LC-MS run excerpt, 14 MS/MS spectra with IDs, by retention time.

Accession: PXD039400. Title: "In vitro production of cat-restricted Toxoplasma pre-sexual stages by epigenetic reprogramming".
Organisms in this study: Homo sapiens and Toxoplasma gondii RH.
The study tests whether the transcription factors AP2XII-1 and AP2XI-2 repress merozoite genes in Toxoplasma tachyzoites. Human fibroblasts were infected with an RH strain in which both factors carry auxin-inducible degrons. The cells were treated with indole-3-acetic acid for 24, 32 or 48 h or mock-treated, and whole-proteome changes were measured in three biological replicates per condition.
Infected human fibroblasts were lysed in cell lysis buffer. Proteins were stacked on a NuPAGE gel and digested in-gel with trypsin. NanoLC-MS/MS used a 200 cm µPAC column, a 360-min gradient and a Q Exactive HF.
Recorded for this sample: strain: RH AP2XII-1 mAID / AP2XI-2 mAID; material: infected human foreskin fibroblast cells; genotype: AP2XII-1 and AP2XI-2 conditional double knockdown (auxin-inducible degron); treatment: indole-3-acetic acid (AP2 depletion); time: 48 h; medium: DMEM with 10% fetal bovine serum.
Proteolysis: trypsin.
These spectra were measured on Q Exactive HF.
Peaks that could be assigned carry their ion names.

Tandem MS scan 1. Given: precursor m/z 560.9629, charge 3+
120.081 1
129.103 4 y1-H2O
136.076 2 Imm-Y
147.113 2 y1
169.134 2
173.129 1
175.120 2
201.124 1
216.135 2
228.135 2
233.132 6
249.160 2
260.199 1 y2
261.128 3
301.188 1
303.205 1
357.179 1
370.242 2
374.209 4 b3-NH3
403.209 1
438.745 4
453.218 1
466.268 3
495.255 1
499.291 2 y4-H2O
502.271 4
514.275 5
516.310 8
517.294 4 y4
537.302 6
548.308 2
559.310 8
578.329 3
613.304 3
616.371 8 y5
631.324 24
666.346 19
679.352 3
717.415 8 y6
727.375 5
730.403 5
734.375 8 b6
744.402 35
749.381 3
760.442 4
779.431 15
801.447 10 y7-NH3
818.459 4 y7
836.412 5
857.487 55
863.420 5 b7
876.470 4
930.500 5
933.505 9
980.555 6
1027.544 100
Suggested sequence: KVYLDDETTVEQLK
Match probability: 0.90
Intensity explained: 14%; Backbone bonds with an ion: 7 of 13; Order not shown by the fragments: K1-D6, E11-Q12
Another precursor seems to contribute: ADGPLEAYGVK (2+, m/z 560.29): 303.205 (y3) | 466.268 (y4) | 537.302 (y5) | 666.346 (y6) | 779.431 (y7) | 933.505 (y9)

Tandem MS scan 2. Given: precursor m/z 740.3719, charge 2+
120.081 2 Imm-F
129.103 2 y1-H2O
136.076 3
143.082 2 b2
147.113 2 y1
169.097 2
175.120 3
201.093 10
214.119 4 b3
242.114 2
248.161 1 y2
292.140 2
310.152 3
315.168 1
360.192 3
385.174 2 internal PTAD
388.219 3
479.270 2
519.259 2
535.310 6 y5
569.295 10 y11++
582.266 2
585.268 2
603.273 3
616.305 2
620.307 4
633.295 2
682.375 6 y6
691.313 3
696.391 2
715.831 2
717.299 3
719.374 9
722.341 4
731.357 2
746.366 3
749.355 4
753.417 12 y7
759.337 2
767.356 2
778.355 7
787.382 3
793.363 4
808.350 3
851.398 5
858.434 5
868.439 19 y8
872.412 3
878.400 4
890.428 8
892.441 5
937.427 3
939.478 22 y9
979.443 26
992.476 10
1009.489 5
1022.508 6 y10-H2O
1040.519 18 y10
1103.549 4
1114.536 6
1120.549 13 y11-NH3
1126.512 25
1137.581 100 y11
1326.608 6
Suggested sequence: AAAEPTADAFSSLTK
Match probability: 0.99
Intensity explained: 51%; Backbone bonds with an ion: 11 of 14; Order not shown by the fragments: S11-L13
Another precursor seems to contribute: GPSLFTEETMGPSK (2+, m/z 740.86): 242.114 (b3) | 388.219 (y4) | 519.259 (y5) | 620.307 (y6) | 749.355 (y7) | 878.400 (y8) | 979.443 (y9) | 1126.512 (y10)

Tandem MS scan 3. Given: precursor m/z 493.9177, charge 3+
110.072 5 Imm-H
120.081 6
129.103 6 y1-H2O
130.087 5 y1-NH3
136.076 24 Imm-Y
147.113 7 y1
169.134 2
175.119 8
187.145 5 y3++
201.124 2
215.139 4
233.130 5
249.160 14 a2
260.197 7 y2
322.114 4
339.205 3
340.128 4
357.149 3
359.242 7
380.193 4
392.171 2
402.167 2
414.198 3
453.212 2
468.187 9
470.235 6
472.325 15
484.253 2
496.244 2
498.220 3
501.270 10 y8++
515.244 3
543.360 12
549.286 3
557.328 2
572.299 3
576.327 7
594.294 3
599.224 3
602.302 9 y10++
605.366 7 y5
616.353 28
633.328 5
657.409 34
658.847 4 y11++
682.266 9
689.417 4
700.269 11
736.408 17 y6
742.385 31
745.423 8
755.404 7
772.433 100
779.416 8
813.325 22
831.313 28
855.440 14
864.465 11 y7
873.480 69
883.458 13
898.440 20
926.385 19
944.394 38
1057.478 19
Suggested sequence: YLSDHQMTMLIK
Match probability: 0.99
Intensity explained: 17%; Backbone bonds with an ion: 9 of 11; Order not shown by the fragments: S3-D4, T8-M9

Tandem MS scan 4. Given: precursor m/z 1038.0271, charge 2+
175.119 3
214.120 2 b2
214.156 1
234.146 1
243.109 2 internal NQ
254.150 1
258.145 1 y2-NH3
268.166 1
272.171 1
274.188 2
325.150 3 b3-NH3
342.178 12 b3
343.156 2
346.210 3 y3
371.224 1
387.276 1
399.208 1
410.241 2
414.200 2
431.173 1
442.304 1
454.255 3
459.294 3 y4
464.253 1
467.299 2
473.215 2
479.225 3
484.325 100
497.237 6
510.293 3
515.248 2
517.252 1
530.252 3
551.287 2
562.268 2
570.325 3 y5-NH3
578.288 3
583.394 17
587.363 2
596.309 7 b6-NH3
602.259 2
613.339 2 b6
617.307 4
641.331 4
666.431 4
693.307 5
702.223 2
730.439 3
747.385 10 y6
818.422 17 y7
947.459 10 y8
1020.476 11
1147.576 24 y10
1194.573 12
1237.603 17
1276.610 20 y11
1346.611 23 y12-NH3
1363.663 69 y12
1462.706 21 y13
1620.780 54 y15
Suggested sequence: VNQIGTVSESIEAC(+57.02)QLAQK
Match probability: 0.99
Intensity explained: 55%; Backbone bonds with an ion: 12 of 18; Order not shown by the fragments: V1-N2, G5-T6, S10-I11, C14-Q15, A17-K19

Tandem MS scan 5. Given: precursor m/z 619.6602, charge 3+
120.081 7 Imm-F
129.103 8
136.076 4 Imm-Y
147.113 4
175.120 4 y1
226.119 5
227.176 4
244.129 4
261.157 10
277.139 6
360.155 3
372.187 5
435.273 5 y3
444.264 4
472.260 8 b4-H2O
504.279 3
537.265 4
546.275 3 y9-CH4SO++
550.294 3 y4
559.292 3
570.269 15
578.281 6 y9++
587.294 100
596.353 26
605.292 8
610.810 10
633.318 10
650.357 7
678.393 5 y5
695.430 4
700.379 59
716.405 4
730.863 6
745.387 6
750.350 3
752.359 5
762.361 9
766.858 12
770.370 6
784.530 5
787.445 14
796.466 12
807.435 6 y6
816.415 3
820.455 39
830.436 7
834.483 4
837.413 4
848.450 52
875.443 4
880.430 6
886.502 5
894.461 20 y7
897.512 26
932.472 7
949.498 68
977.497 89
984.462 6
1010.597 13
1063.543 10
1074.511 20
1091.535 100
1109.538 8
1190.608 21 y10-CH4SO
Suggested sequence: QVVYLVNM(+15.99)SEKDFIR
Match probability: 0.90
Intensity explained: 10%; Backbone bonds with an ion: 7 of 14; Order not shown by the fragments: Q1-V6, N7-M8, F13-I14

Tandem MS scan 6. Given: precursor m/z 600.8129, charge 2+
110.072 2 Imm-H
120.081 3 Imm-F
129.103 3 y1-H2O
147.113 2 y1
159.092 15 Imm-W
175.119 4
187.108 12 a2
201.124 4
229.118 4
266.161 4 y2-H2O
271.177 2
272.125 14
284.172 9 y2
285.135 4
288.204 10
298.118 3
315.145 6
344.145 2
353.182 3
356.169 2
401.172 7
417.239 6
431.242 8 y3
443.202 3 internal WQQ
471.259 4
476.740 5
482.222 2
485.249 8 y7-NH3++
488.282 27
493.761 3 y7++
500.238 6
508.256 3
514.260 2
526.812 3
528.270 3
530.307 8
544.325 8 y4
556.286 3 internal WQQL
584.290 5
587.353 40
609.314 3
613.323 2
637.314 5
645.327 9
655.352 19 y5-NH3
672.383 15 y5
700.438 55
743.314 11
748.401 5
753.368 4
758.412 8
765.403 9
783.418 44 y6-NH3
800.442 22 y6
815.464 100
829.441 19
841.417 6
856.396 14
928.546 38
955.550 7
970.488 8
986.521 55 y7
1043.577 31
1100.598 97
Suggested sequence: DVWQQLFHK
Match probability: 0.99
Intensity explained: 28%; Backbone bonds with an ion: 7 of 8; Order not shown by the fragments: D1-V2
Another precursor seems to contribute: VGDLDLVAELR (2+, m/z 600.34): 175.119 (y1) | 272.125 (b3) | 288.204 (y2) | 488.282 (y4) | 500.238 (b5) | 587.353 (y5) | 613.323 (b6) | 700.438 (y6) | 815.464 (y7) | 928.546 (y8) | 1043.577 (y9) | 1100.598 (y10)

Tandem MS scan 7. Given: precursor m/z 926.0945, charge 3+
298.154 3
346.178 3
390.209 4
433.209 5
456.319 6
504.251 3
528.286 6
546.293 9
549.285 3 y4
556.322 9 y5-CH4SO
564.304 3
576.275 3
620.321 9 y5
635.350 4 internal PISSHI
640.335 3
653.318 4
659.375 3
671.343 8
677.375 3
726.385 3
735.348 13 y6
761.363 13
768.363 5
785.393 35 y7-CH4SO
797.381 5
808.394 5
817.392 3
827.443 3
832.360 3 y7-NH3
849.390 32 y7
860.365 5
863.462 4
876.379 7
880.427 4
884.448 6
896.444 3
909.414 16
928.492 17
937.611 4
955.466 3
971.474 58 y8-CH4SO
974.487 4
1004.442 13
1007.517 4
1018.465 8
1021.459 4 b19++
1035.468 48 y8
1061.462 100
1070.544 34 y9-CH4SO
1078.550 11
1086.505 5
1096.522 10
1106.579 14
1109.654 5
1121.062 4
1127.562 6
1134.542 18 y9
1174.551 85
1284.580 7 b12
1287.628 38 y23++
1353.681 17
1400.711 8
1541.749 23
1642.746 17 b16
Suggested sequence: DSSC(+57.02)SPISSHILDSGVVWNDANLM(+15.99)R
Match probability: 0.90
Intensity explained: 40%; Backbone bonds with an ion: 8 of 24; Order not shown by the fragments: D1-S2, S3-L12, D13-V16, N22-R25
Another precursor seems to contribute: SIYSLILGQDNAADQSR (2+, m/z 925.97): 390.209 (y3) | 564.304 (b5) | 576.275 (y5) | 876.379 (y8) | 1004.442 (y9) | 1061.462 (y10) | 1174.551 (y11) | 1400.711 (y13)

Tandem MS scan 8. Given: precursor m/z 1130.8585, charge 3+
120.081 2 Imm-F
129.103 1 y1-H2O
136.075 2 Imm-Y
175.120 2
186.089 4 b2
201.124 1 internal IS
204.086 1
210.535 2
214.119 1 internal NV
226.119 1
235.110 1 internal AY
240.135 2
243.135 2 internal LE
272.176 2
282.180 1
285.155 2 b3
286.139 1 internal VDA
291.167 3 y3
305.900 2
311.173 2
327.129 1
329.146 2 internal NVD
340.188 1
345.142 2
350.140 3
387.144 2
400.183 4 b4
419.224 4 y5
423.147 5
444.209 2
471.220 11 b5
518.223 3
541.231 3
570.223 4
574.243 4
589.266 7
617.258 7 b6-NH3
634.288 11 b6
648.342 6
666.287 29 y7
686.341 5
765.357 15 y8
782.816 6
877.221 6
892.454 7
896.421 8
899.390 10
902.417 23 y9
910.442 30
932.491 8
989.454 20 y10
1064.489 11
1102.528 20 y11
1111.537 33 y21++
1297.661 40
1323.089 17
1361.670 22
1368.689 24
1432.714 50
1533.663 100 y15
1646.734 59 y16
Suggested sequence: ANVDAYISGYDFSLEVISDDNISHVSC(+57.02)GAGSK
Match probability: 0.90
Intensity explained: 54%; Backbone bonds with an ion: 15 of 31; Order not shown by the fragments: A1-N2, I7-D11, F12-V16, S18-N21, S26-C27, G28-A29, G30-K32

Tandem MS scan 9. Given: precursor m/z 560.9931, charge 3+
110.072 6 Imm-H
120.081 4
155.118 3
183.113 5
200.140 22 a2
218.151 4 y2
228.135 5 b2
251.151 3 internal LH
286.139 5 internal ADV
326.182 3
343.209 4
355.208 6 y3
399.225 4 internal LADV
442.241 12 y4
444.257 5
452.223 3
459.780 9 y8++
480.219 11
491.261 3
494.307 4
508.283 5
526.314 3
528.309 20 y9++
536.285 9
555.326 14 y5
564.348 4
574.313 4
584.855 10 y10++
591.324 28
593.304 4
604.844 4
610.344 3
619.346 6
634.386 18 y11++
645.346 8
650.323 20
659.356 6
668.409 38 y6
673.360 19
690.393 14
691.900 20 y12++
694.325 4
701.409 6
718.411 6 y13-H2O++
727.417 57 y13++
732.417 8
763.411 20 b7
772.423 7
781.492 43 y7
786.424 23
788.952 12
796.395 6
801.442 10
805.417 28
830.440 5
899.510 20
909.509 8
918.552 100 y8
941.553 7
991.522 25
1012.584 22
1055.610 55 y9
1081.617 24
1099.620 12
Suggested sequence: NLADVLHHILLSHAK
Match probability: 0.99
Intensity explained: 54%; Backbone bonds with an ion: 12 of 14; Order not shown by the fragments: N1-L2, A14-K15

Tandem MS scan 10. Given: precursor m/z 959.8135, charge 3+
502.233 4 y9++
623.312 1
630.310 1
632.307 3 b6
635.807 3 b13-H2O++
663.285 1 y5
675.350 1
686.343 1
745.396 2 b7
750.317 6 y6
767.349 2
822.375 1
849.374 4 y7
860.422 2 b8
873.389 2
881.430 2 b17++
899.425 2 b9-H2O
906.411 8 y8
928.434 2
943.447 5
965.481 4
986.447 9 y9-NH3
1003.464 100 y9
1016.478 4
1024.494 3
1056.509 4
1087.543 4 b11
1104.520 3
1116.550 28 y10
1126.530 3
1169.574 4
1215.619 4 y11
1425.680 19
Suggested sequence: GKLEGM(+15.99)IDGAVNSFLNVLPGVSAC(+57.02)QER
Match probability: 0.90
Intensity explained: 75%; Backbone bonds with an ion: 11 of 26; Order not shown by the fragments: G1-M6, G9-V11, N12-N16, A23-R27

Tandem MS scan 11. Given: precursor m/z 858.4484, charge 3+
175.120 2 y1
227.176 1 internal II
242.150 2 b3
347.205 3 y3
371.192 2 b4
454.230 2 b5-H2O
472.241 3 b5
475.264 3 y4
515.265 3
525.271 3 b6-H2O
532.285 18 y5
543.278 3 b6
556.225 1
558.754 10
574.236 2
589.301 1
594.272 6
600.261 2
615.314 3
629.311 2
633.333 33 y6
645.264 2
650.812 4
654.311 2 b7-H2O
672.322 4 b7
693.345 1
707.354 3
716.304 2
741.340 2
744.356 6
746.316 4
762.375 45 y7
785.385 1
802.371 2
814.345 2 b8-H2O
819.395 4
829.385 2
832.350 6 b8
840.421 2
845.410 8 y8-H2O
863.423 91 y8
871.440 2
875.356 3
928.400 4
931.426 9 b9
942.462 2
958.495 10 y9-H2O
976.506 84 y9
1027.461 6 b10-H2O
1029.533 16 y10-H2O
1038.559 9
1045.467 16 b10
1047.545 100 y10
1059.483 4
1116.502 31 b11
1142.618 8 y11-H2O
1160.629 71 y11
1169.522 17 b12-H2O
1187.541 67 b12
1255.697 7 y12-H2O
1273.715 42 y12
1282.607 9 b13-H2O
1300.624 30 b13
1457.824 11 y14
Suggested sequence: AAVETAEC(+57.02)VNAAIILALTETGQTAR
Match probability: 0.99
Intensity explained: 90%; Backbone bonds with an ion: 21 of 24; Order not shown by the fragments: A1-V3, T23-A24

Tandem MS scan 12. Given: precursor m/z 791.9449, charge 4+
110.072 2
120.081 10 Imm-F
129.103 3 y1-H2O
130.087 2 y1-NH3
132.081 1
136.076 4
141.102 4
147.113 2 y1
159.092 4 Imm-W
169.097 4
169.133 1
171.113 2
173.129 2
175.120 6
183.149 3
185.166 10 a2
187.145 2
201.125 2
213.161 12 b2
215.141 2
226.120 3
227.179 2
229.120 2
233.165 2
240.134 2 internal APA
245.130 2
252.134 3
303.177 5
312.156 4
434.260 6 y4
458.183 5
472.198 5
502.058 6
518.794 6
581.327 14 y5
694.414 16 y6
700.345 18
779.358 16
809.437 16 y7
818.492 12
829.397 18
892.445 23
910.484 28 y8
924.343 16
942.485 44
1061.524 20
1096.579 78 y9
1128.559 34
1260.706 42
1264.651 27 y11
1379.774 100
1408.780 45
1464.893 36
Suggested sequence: VILPTAPVRPVTLNGGFPAPAWTDIFSLSK
Match probability: 0.90
Intensity explained: 31%; Backbone bonds with an ion: 9 of 29; Order not shown by the fragments: V1-I2, L3-A19, P20-A21, S27-S29

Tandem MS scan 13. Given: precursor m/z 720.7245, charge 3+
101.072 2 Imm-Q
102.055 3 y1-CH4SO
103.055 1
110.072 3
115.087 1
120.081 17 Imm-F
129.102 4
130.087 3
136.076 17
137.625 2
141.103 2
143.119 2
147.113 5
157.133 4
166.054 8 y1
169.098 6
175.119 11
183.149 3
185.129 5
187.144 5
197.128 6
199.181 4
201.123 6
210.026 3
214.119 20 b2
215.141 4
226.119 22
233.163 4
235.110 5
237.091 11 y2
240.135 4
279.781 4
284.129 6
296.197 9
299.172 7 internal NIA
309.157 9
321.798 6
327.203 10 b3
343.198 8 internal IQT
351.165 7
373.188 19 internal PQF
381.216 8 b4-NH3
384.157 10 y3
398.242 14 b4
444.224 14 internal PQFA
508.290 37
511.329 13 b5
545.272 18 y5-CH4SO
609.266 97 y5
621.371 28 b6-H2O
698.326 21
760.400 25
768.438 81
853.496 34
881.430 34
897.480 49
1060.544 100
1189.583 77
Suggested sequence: VNIAIQTIMNQLIVPQFAM(+15.99)
Match probability: 0.90
Intensity explained: 33%; Backbone bonds with an ion: 8 of 18; Order not shown by the fragments: V1-N2, Q6-V14, P15-Q16
Another precursor seems to contribute: ESTITLQQAEYEFLSFVR (3+, m/z 721.03): 175.119 (y1) | 508.290 (y4) | 768.438 (y6) | 897.480 (y7) | 1060.544 (y8)

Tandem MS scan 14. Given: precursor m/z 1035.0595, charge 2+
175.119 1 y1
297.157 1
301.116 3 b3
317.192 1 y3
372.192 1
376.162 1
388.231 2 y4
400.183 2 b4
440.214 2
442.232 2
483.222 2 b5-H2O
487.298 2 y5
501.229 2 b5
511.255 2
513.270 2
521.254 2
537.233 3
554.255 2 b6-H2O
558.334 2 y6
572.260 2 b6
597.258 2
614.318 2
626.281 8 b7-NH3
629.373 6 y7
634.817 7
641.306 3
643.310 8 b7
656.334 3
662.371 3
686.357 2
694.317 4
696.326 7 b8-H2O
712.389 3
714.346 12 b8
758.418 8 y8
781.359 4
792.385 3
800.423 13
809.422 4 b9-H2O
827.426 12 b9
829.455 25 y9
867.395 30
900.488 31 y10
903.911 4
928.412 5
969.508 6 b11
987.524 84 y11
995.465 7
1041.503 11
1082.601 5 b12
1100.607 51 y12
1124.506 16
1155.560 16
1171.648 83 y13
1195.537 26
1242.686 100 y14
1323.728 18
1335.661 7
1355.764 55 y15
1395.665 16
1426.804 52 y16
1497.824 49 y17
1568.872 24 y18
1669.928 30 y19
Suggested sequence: DANVTAAALAALSAAEAAVAAAR
Match probability: 0.99
Intensity explained: 75%; Backbone bonds with an ion: 19 of 22; Order not shown by the fragments: D1-N3